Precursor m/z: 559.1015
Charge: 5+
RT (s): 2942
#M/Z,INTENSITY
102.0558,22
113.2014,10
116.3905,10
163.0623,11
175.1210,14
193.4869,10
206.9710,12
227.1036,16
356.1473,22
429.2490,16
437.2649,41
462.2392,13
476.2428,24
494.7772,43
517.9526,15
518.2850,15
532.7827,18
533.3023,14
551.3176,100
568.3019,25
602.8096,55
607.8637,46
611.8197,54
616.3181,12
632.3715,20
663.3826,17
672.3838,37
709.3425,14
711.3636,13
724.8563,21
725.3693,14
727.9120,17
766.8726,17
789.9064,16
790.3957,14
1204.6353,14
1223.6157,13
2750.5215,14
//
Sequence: TSDFLHHLLASPEELLDAGLKESLR
Certainty: 90%
Elemental formula: C124H199N33O40
Calculated monoisotopic mass: 2790.4552 Da
Precursor mass error: +5.7 ppm
Intensity explained: 71%
Source protein: Uncharacterized protein (C3Y92_07960, A0A4P6HPR6)
Position in protein: 213-237
Peak assignments:
102.0558	immonium E
175.1210	y1
227.1036	int. PE
356.1473	int. PEE
437.2649	y8^2+
476.2428	b8^2+
494.7772	y9^2+
532.7827	b9^2+
551.3176	y10^2+
568.3019	b10^2+
602.8096	b11-18^2+
607.8637	y11^2+
611.8197	b11^2+
632.3715	y5
663.3826	y12-18^2+
672.3838	y12^2+
724.8563	b13^2+
727.9120	y13-18^2+
1204.6353	b11-18

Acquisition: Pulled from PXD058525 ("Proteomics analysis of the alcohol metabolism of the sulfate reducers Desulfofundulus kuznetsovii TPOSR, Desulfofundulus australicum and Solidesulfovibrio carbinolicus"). Enzymatic digestion was performed using trypsin. Acquired on Orbitrap Exploris 480 with HCD.